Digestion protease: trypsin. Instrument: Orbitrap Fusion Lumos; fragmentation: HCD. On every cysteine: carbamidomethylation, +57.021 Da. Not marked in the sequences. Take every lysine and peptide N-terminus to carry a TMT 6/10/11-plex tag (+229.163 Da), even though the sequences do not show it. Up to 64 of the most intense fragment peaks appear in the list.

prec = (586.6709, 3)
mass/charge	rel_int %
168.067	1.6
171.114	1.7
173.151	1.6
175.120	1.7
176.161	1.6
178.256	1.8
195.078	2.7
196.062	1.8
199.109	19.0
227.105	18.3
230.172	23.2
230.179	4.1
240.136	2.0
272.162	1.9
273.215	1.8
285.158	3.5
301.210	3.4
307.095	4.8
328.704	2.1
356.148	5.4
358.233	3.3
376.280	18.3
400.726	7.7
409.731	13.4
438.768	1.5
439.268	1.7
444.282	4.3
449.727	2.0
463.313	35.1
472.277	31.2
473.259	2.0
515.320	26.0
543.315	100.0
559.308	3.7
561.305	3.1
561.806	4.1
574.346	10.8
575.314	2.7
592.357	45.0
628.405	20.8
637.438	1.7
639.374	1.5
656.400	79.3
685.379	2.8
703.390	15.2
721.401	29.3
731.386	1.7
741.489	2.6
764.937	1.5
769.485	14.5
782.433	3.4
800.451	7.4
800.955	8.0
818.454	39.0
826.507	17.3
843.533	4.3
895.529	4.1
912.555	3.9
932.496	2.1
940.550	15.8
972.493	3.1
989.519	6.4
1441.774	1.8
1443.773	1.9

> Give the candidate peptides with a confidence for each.
#1 AGNAIIGNPEESK [0.99]

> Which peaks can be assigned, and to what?
y1 (376.28), y2 (463.31), y3 (592.36), y4 (721.40), y5 (818.45), y5²⁺ (409.73), y6 (932.50), y7 (989.52), b1 (301.21), b2 (358.23), b3 (472.28), b4 (543.32), b5 (656.40), b6 (769.49), b7 (826.51), b8 (940.55), y3-H2O (574.35), y4-H2O (703.39), y5-H2O (800.45), y5-H2O²⁺ (400.73), y7-NH3 (972.49), b5-NH3 (639.37), a1 (273.22), a3 (444.28), a4 (515.32), a5 (628.41), a6 (741.49), a8 (912.56), internal-IG (171.11), internal-PE-CO (199.11), internal-PE (227.11), internal-IGN (285.16), internal-PEE (356.15), tag ion (230.17)

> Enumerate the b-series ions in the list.
b1, b2, b3, b4, b5, b6, b7 and b8.